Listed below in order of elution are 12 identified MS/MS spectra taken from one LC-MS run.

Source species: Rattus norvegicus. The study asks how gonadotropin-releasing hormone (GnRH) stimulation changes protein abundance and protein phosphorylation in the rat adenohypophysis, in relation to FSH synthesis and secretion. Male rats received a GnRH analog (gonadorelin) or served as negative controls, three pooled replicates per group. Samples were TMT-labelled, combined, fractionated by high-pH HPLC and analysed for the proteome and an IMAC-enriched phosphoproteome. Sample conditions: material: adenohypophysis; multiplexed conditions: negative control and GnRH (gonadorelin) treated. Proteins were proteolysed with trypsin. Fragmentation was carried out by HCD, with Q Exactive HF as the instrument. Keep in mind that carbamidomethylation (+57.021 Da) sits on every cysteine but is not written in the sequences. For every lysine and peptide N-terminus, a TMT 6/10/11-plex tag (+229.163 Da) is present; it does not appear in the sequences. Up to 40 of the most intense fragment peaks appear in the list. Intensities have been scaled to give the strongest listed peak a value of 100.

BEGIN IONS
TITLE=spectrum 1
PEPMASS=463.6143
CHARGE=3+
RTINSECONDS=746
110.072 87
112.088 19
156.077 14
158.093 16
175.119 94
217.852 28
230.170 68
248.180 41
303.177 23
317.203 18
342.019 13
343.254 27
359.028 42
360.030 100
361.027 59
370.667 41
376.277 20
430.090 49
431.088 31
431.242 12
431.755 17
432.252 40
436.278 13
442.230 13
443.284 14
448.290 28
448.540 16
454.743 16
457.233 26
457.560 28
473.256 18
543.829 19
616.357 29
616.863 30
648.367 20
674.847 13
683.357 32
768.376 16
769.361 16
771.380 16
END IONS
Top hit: KQLEEQR
Probability correct: 0.85
Could also be: another sequence or form (0.15)
Labelled peaks: 175.119 (y(1)), 303.177 (y(2)), 543.829 (b(5)^2), 158.093 (y(1)-17), 112.088 (imm. R-17), 230.170 (intact tag)

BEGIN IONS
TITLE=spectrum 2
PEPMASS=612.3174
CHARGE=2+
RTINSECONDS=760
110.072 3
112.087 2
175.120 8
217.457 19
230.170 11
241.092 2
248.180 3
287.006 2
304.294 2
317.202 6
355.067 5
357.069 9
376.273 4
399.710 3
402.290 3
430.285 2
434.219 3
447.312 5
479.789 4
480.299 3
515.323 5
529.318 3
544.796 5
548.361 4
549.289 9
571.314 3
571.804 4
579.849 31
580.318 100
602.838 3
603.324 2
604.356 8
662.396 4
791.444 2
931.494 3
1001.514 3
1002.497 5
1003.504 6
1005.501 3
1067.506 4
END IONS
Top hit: SISSPSM[Oxidation]NR
Probability correct: 0.90
Labelled peaks: 175.120 (y(1)), 317.202 (b(1)), 430.285 (b(2)), 604.356 (b(4)), 402.290 (a(2)), 580.318 (prec-64^2), 112.087 (imm. R-17), 230.170 (intact tag)

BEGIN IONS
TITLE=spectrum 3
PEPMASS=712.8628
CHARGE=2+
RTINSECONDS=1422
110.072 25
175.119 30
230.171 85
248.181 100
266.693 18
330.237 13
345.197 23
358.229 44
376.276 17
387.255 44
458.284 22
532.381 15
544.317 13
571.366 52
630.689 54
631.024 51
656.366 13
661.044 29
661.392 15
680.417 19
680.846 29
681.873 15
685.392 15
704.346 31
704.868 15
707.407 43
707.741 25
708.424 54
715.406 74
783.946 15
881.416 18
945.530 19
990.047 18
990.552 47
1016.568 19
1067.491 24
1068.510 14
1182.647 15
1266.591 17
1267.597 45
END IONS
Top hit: QWCANCK
Probability correct: 0.90
Labelled peaks: 376.276 (y(1)), 881.416 (y(5)), 1067.491 (y(6)), 358.229 (b(1)), 544.317 (b(2)), 704.346 (b(3)), 330.237 (a(1)), 230.171 (intact tag)

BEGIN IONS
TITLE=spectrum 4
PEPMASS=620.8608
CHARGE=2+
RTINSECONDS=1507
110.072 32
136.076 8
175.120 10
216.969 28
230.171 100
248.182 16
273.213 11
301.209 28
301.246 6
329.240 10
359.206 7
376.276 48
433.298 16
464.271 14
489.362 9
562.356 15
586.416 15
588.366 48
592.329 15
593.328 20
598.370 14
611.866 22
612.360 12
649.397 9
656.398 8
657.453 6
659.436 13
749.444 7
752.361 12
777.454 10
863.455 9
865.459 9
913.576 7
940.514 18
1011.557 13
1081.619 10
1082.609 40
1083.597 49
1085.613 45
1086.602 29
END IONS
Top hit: AYQAAMK
Probability correct: 0.90
Labelled peaks: 376.276 (y(1)), 649.397 (y(4)), 777.454 (y(5)), 940.514 (y(6)), 301.209 (b(1)), 464.271 (b(2)), 592.329 (b(3)), 865.459 (b(6)), 273.213 (a(1)), 611.866 (prec-18^2), 136.076 (imm. Y), 230.171 (intact tag)
Probable co-eluting peptide: VQQAPIK/2 at m/z 621.40, with 489.362 (y(2)), 586.416 (y(3)), 656.398 (b(4)), 657.453 (y(4)), 913.576 (y(6))

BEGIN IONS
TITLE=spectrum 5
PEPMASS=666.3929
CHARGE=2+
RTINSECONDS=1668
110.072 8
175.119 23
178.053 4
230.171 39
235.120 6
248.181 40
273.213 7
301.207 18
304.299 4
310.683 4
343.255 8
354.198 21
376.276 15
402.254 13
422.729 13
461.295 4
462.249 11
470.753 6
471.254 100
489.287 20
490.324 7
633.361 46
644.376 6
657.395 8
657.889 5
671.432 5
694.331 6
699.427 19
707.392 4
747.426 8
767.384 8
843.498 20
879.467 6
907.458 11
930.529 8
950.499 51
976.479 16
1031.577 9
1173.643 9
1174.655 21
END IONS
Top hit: ATSPLPCK
Probability correct: 0.99
Labelled peaks: 376.276 (y(1)), 633.361 (y(3)), 843.498 (y(5)), 930.529 (y(6)), 1031.577 (y(7)), 301.207 (b(1)), 402.254 (b(2)), 489.287 (b(3)), 699.427 (b(5)), 273.213 (a(1)), 461.295 (a(3)), 671.432 (a(5)), 230.171 (intact tag)

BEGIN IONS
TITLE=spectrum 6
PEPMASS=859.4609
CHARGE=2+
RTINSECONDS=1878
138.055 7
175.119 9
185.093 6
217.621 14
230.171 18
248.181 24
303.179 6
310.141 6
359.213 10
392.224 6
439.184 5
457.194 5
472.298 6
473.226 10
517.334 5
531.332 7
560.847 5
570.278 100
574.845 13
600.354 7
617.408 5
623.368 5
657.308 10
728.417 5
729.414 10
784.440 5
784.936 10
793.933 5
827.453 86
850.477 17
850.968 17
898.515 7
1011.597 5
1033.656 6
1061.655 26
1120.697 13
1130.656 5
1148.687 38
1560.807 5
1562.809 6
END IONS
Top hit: ELQQAVLQM[Oxidation]EQR
Probability correct: 0.90
Labelled peaks: 175.119 (y(1)), 303.179 (y(2)), 359.213 (b(1)), 472.298 (b(2)), 600.354 (b(3)), 728.417 (b(4)), 898.515 (b(6)), 1011.597 (b(7)), 230.171 (intact tag)

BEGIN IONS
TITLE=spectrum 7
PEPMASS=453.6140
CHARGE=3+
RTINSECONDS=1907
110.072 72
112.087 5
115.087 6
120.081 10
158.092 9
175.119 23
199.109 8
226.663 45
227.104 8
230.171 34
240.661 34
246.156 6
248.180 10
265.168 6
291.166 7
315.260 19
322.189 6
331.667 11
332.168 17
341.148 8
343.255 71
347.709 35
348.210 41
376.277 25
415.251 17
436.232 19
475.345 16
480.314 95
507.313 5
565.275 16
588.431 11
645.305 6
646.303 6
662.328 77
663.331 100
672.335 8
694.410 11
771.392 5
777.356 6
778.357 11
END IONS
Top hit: GQPCVLVK
Probability correct: 0.90
Labelled peaks: 376.277 (y(1)), 475.345 (y(2)), 588.431 (y(3)), 415.251 (b(2)), 672.335 (b(4)), 230.171 (intact tag)
Probable co-eluting peptide: LHVDPENFR/3 at m/z 452.58, with 175.119 (y(1)), 322.189 (y(2)), 436.232 (y(3)), 480.314 (b(2)), 565.275 (y(4)), 662.328 (y(5)), 694.410 (b(4)), 777.356 (y(6))

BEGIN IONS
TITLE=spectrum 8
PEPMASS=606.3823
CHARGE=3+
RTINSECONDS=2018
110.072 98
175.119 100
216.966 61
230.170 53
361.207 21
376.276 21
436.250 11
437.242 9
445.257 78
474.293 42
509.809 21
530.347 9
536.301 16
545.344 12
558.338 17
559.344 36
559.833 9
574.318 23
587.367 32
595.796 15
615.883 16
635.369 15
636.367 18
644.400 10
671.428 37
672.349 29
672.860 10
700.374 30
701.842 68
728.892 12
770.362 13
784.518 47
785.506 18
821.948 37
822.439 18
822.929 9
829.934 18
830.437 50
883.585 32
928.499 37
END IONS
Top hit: KLCGTVLGGPK
Probability correct: 0.90
Labelled peaks: 376.276 (y(1)), 530.347 (y(3)), 587.367 (y(4)), 509.809 (b(5)^2), 559.344 (b(6)^2), 615.883 (b(7)^2), 644.400 (b(8)^2), 230.170 (intact tag)

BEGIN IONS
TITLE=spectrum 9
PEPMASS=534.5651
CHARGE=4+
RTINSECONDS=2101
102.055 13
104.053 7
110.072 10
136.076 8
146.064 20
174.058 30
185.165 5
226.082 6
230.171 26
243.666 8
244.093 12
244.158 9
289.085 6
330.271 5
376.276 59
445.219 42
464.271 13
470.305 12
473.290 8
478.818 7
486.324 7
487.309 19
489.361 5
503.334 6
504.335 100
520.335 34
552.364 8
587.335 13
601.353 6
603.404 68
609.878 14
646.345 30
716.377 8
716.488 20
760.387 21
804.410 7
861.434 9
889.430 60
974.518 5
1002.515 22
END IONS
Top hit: YAPENLDEQIKK
Probability correct: 0.90
Labelled peaks: 376.276 (y(1)), 552.364 (y(5)^2), 609.878 (y(6)^2), 464.271 (b(2)), 804.410 (b(5)), 102.055 (imm. E), 136.076 (imm. Y), 230.171 (intact tag)

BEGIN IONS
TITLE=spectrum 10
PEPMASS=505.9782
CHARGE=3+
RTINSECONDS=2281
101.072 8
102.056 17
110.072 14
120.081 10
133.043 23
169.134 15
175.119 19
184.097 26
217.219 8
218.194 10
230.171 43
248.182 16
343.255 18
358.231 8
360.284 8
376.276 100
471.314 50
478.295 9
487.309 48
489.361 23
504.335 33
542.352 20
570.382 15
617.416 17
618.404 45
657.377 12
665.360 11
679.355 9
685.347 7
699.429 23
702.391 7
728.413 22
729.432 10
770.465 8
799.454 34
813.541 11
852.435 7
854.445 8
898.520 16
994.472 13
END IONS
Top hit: LQVEAQELK
Probability correct: 0.99
Labelled peaks: 376.276 (y(1)), 489.361 (y(2)), 618.404 (y(3)), 343.255 (b(1)), 471.314 (b(2)), 570.382 (b(3)), 699.429 (b(4)), 770.465 (b(5)), 898.520 (b(6)), 729.432 (y(4)-17), 101.072 (imm. Q), 102.056 (imm. E), 230.171 (intact tag)

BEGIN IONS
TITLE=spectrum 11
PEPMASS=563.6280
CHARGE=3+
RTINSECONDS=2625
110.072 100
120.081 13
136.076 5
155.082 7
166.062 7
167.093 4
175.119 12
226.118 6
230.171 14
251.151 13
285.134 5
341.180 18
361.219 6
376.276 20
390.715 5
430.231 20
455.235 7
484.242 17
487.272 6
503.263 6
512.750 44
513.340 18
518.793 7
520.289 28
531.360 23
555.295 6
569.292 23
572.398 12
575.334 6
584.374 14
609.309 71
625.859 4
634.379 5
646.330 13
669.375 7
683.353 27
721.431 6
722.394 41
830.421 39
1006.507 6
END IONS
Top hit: TYDIHFYPTFR
Probability correct: 0.99
Labelled peaks: 175.119 (y(1)), 520.289 (y(4)), 683.353 (y(5)), 830.421 (y(6)), 484.242 (y(7)^2), 609.309 (b(3)), 722.394 (b(4)), 430.231 (b(5)^2), 503.263 (y(4)-17), 251.151 (int(IH)), 285.134 (int(HF)), 110.072 (imm. H), 120.081 (imm. F), 136.076 (imm. Y), 230.171 (intact tag)

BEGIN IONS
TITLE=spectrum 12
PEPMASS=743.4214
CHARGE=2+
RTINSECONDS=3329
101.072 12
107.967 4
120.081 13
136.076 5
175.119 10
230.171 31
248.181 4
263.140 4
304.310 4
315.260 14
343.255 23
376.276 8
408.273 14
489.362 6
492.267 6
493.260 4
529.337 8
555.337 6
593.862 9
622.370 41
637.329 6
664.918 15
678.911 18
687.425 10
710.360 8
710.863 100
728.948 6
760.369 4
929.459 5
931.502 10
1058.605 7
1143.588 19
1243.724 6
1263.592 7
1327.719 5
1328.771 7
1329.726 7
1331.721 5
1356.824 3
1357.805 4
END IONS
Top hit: LPDIFSVYFR
Probability correct: 0.90
Labelled peaks: 175.119 (y(1)), 931.502 (y(7)), 1143.588 (y(9)), 343.255 (b(1)), 555.337 (b(3)), 315.260 (a(1)), 120.081 (imm. F), 136.076 (imm. Y), 230.171 (intact tag)